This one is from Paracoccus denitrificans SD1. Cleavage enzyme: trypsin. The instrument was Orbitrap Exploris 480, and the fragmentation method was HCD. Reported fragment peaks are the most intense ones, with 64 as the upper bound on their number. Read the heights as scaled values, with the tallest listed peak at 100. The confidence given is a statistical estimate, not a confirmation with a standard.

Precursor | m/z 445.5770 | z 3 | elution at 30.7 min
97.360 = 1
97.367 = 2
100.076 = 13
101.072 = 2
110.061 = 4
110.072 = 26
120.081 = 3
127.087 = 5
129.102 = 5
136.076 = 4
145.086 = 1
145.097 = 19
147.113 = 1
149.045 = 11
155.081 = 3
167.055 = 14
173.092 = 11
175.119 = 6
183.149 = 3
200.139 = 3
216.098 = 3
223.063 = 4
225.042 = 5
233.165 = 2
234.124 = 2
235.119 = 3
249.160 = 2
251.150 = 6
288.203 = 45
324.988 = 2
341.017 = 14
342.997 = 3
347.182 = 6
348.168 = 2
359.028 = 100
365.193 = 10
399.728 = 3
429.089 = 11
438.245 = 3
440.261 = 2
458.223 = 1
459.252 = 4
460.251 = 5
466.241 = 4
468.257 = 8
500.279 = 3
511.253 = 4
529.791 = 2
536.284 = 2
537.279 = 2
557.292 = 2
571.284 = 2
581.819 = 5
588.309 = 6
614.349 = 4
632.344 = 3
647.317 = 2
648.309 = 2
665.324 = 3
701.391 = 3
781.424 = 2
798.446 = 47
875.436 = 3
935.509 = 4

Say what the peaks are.
Imm-Q 101.072, Imm-H 110.072, a2 145.097, b2-H2O 155.081, b2 173.092, y1 175.119, int. TN 216.098, int. HP 235.119, int. LH 251.150, y2 288.203, int. NLH 365.193, y7++ 399.728, b8++ 438.245, y8-H2O++ 459.252, y4 460.251, int. TNLH 466.241, y8++ 468.257, int. PLQGD 511.253, b5 537.279, y5-NH3 571.284, y10++ 581.819, y5 588.309, y11++ 632.344, y6 701.391, y7-NH3 781.424, y7 798.446, y8 935.509

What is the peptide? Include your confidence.
ATNLHPLQGDIR
Reliability: 0.99
Likely co-fragmented peptide: AKEEVLEANGFK [z=3] - y1 147.113, b2 200.139, b4 458.223, y5 536.284, b5 557.292, y6 665.324